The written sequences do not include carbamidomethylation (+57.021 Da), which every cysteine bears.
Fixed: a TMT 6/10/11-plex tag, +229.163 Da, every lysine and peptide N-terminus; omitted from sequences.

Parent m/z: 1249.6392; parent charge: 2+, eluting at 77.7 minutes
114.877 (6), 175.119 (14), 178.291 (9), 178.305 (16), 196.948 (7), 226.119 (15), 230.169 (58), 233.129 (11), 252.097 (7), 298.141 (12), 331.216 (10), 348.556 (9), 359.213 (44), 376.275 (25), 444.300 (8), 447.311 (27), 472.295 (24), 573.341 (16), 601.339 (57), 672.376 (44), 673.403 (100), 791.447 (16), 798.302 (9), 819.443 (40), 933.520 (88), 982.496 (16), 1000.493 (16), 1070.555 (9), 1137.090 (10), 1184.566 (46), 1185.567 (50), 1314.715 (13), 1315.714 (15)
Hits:
1. ELEAFYSDPQGVPYPEAK (confidence 99%)
Share of listed intensity explained: 86%
Bond coverage: 11 of 17
Measured neutral mass: 2497.264 Da
Peptide ends: one end was not made by the enzyme
Peak identities:
226.119 → int PQ
230.169 → intact tag
298.141 → int PEA
331.216 → a1
359.213 → b1
376.275 → y1
444.300 → a2
447.311 → y2
472.295 → b2
573.341 → a3
601.339 → b3
672.376 → b4
673.403 → y4
791.447 → a5
819.443 → b5
933.520 → y6
982.496 → b6
1184.566 → b8
1185.567 → b8 isotope
1314.715 → y10
1315.714 → y10 isotope

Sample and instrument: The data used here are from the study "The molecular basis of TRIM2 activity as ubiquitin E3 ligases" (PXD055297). Species in the dataset: Homo sapiens and Mus musculus. The sample: method: TMT isobaric labelling, high pH reversed-phase fractionation, nanoLC-MS/MS DDA; fraction: fraction 10. Digestion enzyme: trypsin. Frag. method: HCD.